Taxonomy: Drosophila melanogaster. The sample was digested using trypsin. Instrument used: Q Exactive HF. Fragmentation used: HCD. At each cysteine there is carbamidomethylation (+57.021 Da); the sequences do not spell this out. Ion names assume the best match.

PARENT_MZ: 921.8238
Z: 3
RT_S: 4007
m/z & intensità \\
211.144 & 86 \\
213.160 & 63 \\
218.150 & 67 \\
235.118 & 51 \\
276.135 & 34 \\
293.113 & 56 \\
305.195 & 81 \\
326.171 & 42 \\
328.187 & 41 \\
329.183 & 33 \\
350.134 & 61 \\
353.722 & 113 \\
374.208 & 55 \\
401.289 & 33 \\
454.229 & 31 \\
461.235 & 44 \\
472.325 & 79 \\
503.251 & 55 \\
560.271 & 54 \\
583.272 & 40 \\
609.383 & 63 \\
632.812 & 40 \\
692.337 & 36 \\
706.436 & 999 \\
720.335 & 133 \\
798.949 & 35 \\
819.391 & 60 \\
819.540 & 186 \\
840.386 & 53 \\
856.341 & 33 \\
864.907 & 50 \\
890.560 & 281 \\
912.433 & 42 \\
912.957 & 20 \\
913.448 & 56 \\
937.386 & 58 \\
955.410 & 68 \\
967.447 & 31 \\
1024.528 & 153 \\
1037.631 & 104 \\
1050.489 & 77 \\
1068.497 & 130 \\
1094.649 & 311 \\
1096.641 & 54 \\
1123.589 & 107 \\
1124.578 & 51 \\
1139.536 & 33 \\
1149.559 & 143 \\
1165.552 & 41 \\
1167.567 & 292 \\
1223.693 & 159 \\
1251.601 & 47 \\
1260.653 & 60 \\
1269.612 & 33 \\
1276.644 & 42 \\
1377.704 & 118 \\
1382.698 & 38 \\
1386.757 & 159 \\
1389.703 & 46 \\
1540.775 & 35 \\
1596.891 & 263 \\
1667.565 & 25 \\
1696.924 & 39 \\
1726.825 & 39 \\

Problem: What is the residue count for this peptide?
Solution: It contains 26 residues.

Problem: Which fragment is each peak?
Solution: 401.29 y3; 472.33 y4; 609.38 y5; 305.20 y5++; 706.44 y6; 353.72 y6++; 890.56 y8; 1037.63 y9; 1094.65 y10; 1223.69 y11; 1386.76 y12; 1596.89 y14; 798.95 y14++; 213.16 b2; 328.19 b3; 967.45 b10; 1068.50 b11; 1167.57 b12; 632.81 b13++; 1377.70 b14; 1540.78 b15; 1726.83 b17; 454.23 b5-H2O; 1050.49 b11-H2O; 1149.56 b12-H2O; 211.14 int PI; 235.12 int PH; 276.14 int GFA; 293.11 int YE; 350.13 int YEG; 374.21 int PIY; 503.25 int PIYE; 560.27 int PIYEG

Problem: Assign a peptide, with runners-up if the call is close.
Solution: VLDSGDGVSHTVPIYEGFALPHAILR
Match confidence: near certain

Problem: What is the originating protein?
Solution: Actin, indirect flight muscle (Act88F, P83967), residues 153 to 178.

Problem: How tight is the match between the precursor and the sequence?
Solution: theoretical_mz=921.8203; error=+3.8 ppm.

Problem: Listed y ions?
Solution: y3, y4, y5, y6, y8, y9, y10, y11, y12 and y14.

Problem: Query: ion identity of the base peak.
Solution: What appears at m/z 706.436 is y6, namely the last 6 residues (PHAILR), charge 1+.